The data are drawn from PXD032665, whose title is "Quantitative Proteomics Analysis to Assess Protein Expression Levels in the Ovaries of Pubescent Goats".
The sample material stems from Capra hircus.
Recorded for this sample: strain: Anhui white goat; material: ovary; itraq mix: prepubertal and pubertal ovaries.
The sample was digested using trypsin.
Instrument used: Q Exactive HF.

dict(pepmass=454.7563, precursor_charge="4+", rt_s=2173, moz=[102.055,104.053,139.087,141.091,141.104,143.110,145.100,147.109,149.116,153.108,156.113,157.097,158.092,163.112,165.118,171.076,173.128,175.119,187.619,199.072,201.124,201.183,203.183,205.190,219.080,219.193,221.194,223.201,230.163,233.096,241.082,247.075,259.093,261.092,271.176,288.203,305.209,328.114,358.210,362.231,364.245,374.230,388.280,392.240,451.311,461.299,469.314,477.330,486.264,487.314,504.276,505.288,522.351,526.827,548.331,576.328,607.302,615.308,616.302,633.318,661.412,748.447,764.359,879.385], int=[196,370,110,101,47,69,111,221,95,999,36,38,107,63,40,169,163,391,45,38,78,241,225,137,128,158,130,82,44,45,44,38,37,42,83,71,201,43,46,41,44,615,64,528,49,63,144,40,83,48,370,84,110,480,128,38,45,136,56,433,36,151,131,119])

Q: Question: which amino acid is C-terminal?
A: Arginine, symbol R.

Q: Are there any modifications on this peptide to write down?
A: Affirmative: an iTRAQ 8-plex tag on the N-terminus and an iTRAQ 8-plex tag on K3.

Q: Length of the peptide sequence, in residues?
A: 10 amino acid residues.

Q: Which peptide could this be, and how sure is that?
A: [iTRAQ8plex]-SLK[iTRAQ8plex]DMEESIR
Est. probability: 0.99
Other contenders: none

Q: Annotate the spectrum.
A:
175.119,y1
288.203,y2
504.276,y4
633.318,y5
764.359,y6
879.385,y7
392.240,b1
469.314,b3^2
526.827,b4^2
158.092,y1-17
271.176,y2-17
358.210,y3-17
486.264,y4-18
615.308,y5-18
616.302,y5-17
487.314,b2-18
364.245,a1
477.330,a2
661.412,internal LK[iTRAQ8plex]D
102.055,immonium E
104.053,immonium M